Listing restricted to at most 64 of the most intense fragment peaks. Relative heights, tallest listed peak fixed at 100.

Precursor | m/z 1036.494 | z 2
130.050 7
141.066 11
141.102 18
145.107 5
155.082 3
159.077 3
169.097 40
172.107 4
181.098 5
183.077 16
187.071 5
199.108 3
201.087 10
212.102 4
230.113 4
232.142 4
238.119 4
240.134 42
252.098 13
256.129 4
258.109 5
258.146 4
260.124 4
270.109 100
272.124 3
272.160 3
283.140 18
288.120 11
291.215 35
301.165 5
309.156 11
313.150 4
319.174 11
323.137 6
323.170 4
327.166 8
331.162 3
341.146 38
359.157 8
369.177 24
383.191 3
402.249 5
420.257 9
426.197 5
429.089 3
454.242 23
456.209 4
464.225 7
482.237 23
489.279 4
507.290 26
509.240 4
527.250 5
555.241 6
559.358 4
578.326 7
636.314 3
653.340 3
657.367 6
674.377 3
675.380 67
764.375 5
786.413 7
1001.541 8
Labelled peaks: b1 at 130.050 | int(AS-H2O) at 141.066 | int(AP-CO) at 141.102 | int(AS) at 159.077 | int(AP) at 169.097 | int(TP-H2O) at 181.098 | b2-H2O at 183.077 | int(EG) at 187.071 | int(TP) at 199.108 | b2 at 201.087 | int(TQ-H2O) at 212.102 | int(TQ) at 230.113 | int(SAP-H2O) at 238.119 | int(APA) at 240.134 | int(SAP) at 256.129 | int(AEG) at 258.109 | a3 at 260.124 | b3-H2O at 270.109 | int(AAE) at 272.124 | b3 at 288.120 | y1 at 291.215 | int(PTQ-H2O) at 309.156 | int(PTQ) at 327.166 | a4 at 331.162 | b4-H2O at 341.146 | b4 at 359.157 | int(PAAE) at 369.177 | y2-H2O at 402.249 | y2 at 420.257 | int(PAAEG) at 426.197 | b5 at 456.209 | y3-H2O at 489.279 | y3 at 507.290 | b6-H2O at 509.240 | b6 at 527.250 | int(PAAEGE) at 555.241 | y4 at 578.326 | y11-NH3^2 at 636.314 | y5-H2O at 657.367 | y5 at 675.380 | y14-H2O^2 at 764.375 | y6-NH3 at 786.413 | y8 at 1001.541
Candidate sequences: {"(+42.01)-SASAPAAEGEGTPTQPASEK(+144.10)": "highly likely, 90%"}
Chemical formula: C83[13C]3H138N23[15N]O35
Cleavages seen: 12 of 19
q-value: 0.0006
Species: Homo sapiens

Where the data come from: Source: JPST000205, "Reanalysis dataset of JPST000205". The sample is from Homo sapiens. Sample details: strain: HCT116; material: cells; health: colorectal cancer; itraq mix: metastatic clone (116, 117) vs non-metastatic parent clone (114, 115). The protease here was trypsin. Instrument used: LTQ Orbitrap Velos.